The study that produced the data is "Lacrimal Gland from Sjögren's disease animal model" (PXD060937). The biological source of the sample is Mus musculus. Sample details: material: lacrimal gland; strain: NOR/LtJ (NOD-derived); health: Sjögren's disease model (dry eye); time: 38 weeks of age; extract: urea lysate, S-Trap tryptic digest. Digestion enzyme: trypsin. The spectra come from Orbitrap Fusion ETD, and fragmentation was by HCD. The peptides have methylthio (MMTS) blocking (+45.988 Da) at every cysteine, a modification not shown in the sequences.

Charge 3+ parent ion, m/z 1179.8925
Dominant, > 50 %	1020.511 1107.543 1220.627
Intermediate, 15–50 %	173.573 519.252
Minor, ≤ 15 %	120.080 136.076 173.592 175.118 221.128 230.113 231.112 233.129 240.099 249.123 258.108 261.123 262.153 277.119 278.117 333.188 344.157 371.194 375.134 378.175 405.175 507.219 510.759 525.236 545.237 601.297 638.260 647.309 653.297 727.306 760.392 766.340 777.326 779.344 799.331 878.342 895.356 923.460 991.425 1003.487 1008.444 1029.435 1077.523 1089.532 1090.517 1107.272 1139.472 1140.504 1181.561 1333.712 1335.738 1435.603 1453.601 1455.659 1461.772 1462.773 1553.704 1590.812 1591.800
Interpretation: TQNYMQELMENAVFTFEQLLSPYLQGEASR [0.99]
Chemical formula: C156H237N39O51S2
Calculated monoisotopic mass: 3536.6592 Da
Precursor error: -1.0 ppm
Species: Mus musculus
Peak assignments: 120.080 imm. F, 136.076 imm. Y, 175.118 y1, 221.128 internal FT-CO, 230.113 b2, 231.112 internal FT-H2O, 233.129 internal PY-CO, 240.099 internal QE-H2O, 249.123 internal FT, 258.108 internal QE, 261.123 internal PY, 262.153 y2, 277.119 internal FE, 333.188 y3, 344.157 b3, 371.194 internal QEL, 375.134 internal MEN, 405.175 internal FEQ, 507.219 b4, 510.759 y9 2+, 519.252 y5, 525.236 internal FTFE, 638.260 b5, 647.309 y6, 760.392 y7, 878.342 b7-NH3, 895.356 b7, 923.460 y8, 991.425 b8-NH3, 1003.487 y9-NH3, 1008.444 b8, 1020.511 y9, 1089.532 y10-H2O, 1090.517 y10-NH3, 1107.543 y10, 1220.627 y11, 1333.712 y12, 1435.603 b12-H2O, 1453.601 b12, 1461.772 y13, 1462.773 y13 M+1, 1590.812 y14